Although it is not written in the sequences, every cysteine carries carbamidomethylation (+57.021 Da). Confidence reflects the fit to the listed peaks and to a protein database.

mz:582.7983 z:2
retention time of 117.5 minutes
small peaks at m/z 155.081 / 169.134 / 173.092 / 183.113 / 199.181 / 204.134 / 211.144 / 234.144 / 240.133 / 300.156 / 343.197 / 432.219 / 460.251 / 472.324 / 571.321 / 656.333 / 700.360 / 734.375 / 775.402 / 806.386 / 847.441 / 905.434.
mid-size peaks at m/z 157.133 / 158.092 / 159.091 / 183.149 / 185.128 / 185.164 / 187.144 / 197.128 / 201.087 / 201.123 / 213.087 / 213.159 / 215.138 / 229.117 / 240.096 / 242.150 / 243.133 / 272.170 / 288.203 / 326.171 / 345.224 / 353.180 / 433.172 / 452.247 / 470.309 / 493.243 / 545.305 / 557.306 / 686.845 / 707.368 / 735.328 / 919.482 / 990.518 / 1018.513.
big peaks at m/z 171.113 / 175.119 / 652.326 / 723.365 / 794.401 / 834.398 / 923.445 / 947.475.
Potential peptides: {"GALEAAAEVLAAG, carrying a sodium ion in place of a proton (+21.982 Da) at an undetermined site": "90%"}
Organism: Ruegeria pomeroyi
Neutral mass: 1163.582 Da
Ions assigned: 242.150 [b3+]; 353.180 [b4-H2O+]; 652.326 [y7+]; 723.365 [y8+]; 735.328 [b8+]; 794.401 [y9+]; 834.398 [b9+]; 905.434 [y10-H2O+]; 919.482 [a10+]; 923.445 [y10+]; 947.475 [b10+]; 990.518 [a11+]; 1018.513 [b11+]

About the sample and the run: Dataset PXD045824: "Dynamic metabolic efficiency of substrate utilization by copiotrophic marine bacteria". The study's record names Alteromonas macleodii and Ruegeria pomeroyi DSS-3. The sample: strain: DSS-3; material: cells; medium: acetate. The peptides come from proteins digested with trypsin. Tandem mass spectra were obtained on Orbitrap Fusion.